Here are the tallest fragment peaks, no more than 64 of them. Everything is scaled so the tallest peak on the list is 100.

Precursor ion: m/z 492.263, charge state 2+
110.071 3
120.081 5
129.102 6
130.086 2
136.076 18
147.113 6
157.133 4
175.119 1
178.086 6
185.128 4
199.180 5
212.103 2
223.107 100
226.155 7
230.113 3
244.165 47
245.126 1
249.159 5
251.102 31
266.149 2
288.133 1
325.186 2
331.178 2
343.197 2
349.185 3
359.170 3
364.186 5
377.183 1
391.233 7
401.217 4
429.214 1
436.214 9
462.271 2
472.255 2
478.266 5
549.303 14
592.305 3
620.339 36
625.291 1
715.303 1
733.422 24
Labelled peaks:
- 147.113: y1 +K
- 244.165: y2 +P
- 391.233: y3 +F
- 478.266: y4 +S
- 549.303: y5 +A
- 620.339: y6 +A
- 733.422: y7 +I
- 251.102: b2 +SY
- 364.186: b3 +I
- 129.102: y1-18
- 130.086: y1-17
- 226.155: y2-18
- 266.149: y5-18^2+
- 223.107: a2
- 157.133: internal-IA-28
- 185.128: internal-IA
- 212.103: internal-AAS-18
- 230.113: internal-AAS
- 245.126: internal-FP
- 343.197: internal-IAAS
- 377.183: internal-AASF
- 120.081: Imm-F
- 136.076: Imm-Y
Likeliest peptide: SYIAASFPK
How sure: confident, 99%
Calculated mass: 982.5124 Da
Explained intensity: 86%
Backbone bonds with an ion: 7 of 8
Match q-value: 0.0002

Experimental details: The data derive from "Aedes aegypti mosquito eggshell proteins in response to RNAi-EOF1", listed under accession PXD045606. Species sampled: Aedes aegypti aegypti. Eggshells enriched by Dounce homogenization and filtration, extracted in 6 M guanidine HCl, ethanol precipitated, run 1 cm into SDS-PAGE gel, in-gel trypsin/LysC digestion, Q Exactive Plus nanoESI LC-MS/MS. Sample conditions: material: eggshell from mature ovarian follicles; extract: 6 M guanidine hydrochloride extraction, gel band; time: 4 days after blood meal. Protein digestion was performed with trypsin. The instrument in this experiment was Q Exactive Plus.